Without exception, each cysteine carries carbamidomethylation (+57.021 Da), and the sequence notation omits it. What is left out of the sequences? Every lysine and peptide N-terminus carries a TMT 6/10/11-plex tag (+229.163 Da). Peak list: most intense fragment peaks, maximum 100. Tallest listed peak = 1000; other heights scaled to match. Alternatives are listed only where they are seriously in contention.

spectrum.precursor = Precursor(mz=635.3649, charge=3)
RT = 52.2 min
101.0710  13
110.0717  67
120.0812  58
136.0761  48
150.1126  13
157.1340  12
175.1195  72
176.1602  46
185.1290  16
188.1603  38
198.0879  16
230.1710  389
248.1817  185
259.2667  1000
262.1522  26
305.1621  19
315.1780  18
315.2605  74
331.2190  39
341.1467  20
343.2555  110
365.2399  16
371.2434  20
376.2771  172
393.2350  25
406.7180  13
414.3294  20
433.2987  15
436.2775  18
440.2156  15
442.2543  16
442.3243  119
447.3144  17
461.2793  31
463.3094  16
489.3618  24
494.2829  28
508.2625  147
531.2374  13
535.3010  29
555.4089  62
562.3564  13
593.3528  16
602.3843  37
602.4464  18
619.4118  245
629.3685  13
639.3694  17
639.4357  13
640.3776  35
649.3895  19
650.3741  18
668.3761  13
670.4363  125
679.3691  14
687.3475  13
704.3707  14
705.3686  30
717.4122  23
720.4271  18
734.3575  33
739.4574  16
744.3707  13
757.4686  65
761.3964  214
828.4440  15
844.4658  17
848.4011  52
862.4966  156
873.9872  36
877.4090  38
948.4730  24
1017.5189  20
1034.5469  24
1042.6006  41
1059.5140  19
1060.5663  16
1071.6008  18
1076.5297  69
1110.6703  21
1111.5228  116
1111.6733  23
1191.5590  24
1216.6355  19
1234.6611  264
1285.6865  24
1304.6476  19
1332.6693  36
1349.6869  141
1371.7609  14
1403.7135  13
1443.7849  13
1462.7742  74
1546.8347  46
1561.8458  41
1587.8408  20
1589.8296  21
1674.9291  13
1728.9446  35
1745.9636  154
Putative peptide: LVIN(+0.98)SLGDQDSRK 99%
Modified residues: deamidation on N4 | Chemical formula: C76[13C]8H144N20[15N]2O27 | Mass error: -2.7 ppm | Matched intensity: 40% | Cleavages seen: 9 of 12 | From protein: Histidine--tRNA ligase (hisS, O32039) | Residues: 162-174
Ion assignments: 376.2771 (y1) | 619.4118 (y3) | 862.4966 (y5) | 1034.5469 (y7) | 1234.6611 (y9) | 1349.6869 (y10) | 1462.7742 (y11) | 1561.8458 (y12) | 343.2555 (b1) | 442.3243 (b2) | 555.4089 (b3) | 670.4363 (b4) | 757.4686 (b5) | 1042.6006 (b8) | 1285.6865 (b10) | 602.3843 (y3-NH3) | 717.4122 (y4-NH3) | 1017.5189 (y7-NH3) | 1332.6693 (y10-NH3) | 739.4574 (b5-H2O) | 315.2605 (a1) | 414.3294 (a2) | 629.3685 (precursor-H2O^3) | 101.0710 (immonium Q) | 230.1710 (whole tag)

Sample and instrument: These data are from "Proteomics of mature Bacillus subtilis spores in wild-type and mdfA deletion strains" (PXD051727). The sample originates from Bacillus subtilis PY79. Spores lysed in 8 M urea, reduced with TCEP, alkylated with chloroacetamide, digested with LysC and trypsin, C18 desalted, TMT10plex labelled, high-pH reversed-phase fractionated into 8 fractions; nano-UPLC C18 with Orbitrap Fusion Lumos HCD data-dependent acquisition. Conditions of this sample: strain: PY79; material: mature spores; extract: high pH reversed-phase peptide fraction; fraction: 4. Digestion enzyme: trypsin.